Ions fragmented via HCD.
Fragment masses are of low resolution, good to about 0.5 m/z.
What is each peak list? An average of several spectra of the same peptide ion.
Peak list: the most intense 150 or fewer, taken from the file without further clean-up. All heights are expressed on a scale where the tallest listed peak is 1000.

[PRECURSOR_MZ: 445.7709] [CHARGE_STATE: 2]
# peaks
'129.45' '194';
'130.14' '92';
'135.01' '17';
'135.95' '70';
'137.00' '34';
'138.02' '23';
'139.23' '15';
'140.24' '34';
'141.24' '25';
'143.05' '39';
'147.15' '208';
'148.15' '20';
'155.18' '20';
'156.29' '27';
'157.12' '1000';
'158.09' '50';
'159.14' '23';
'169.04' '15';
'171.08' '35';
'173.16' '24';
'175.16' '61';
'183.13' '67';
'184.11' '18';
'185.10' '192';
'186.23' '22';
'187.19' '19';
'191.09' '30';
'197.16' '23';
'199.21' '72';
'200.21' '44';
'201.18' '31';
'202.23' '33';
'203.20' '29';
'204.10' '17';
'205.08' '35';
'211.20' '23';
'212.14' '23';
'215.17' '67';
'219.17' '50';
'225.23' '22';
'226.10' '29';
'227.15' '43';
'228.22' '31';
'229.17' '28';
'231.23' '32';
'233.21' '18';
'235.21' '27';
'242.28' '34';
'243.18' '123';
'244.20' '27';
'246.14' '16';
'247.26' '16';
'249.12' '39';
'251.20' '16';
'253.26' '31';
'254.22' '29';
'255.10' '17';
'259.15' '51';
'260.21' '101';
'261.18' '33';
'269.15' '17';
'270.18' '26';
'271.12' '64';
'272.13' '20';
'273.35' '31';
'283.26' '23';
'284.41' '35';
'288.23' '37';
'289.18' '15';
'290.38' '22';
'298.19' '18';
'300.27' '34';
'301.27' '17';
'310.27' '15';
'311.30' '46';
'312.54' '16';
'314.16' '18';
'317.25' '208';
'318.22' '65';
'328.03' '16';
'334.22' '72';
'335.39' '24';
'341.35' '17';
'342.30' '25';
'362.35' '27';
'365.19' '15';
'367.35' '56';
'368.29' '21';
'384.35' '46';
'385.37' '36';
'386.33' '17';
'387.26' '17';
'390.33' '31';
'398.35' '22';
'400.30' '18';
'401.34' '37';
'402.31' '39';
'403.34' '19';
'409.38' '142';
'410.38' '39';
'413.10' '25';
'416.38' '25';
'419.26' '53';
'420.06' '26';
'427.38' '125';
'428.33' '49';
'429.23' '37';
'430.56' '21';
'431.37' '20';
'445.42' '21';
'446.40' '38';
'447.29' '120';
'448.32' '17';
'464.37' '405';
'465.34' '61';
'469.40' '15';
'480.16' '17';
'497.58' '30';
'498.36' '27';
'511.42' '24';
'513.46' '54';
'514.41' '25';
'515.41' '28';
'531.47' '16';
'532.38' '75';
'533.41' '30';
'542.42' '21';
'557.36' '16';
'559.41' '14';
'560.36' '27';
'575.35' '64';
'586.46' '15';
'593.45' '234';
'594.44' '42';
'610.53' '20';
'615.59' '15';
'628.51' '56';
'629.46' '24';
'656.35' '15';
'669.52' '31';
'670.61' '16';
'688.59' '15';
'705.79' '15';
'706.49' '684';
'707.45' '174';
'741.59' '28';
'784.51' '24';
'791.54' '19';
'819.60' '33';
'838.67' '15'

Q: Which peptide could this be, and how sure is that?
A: {"AILEFGLK": 0.99}

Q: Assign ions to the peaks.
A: 157.12 -> a2, 706.49 -> y6, 464.37 -> y4, 593.45 -> y5, 147.15 -> y1, 317.25 -> y3, 185.10 -> b2, 707.45 -> y6 isotope, 409.38 -> b4-18, 427.38 -> b4, 243.18 -> y2-17, 260.21 -> y2, 130.14 -> y1-17, 575.35 -> y5-18, 465.34 -> y4 isotope, 428.33 -> b4 isotope, 594.44 -> y5 isotope, 242.28 -> y2-18, 300.27 -> y3-17, 819.60 -> y7

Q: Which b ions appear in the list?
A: b2 and b4.